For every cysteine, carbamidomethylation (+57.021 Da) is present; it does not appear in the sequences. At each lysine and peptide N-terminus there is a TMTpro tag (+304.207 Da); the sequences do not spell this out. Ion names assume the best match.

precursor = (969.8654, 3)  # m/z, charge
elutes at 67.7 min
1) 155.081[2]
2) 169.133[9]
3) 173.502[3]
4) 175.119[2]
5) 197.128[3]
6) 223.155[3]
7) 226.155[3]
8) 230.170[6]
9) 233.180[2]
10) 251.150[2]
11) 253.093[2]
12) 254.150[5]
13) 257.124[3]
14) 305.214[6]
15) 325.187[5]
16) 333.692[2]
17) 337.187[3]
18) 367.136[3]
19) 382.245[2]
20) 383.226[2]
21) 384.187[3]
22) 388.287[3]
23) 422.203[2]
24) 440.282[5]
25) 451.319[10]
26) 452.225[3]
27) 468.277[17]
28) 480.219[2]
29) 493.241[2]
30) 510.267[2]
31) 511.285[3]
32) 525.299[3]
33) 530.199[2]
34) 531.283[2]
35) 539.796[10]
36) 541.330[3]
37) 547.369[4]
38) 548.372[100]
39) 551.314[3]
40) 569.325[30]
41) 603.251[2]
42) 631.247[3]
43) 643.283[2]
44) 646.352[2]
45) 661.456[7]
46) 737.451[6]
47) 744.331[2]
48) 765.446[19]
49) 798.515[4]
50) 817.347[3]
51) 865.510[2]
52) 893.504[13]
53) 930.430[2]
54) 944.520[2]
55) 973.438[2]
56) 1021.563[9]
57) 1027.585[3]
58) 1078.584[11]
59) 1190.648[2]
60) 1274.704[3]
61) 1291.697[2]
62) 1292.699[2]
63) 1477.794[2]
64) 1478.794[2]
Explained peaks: 548.372: y(2), 569.325: b(2), 765.446: b(4), 468.277: b(1), 893.504: b(5), 1078.584: b(7), 451.319: y(1), 1021.563: b(6), 169.133: int PV-CO, 661.456: y(3), 305.214: intact tag, 737.451: a(4), 440.282: a(1), 254.150: int GPV, 325.187: int PVQ, 798.515: y(4), 367.136: int GGDH, 541.330: a(2), 197.128: int PV, 223.155: int HI-CO, 257.124: int QQ, 551.314: b(2)-H2O, 1274.704: b(9), 1027.585: y(7), 865.510: a(5), 251.150: int HI, 155.081: int GP, 510.267: int PVQQG, 1478.794: y(11) M+1, 1477.794: y(11), 1190.648: y(8), 253.093: int DH, 646.352: y(9)^2, 1292.699: y(9) M+1, 1291.697: y(9)
Best candidate: YTPVQQGPVGVSVTYGGDHIPK
Reliability: near certain, 99%
Mods: only the fixed ones
Calculated monoisotopic mass: 2906.5787 Da
Precursor mass error: -1.5 ppm
Matched intensity: 79%
Cleavages seen: 15 of 21
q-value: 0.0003
From protein: Filamin A (Flna, A0A8I5ZV49)
Organism: Rattus norvegicus
Residues whose order the peaks leave open: P3-V4, P8-V9, G10-V11, S12-V13, G16-D18

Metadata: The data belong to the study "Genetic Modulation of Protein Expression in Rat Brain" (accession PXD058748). The origin of the sample is Rattus norvegicus. Experimental condition: material: whole brain. Protease: trypsin. Setup: Orbitrap Fusion, HCD.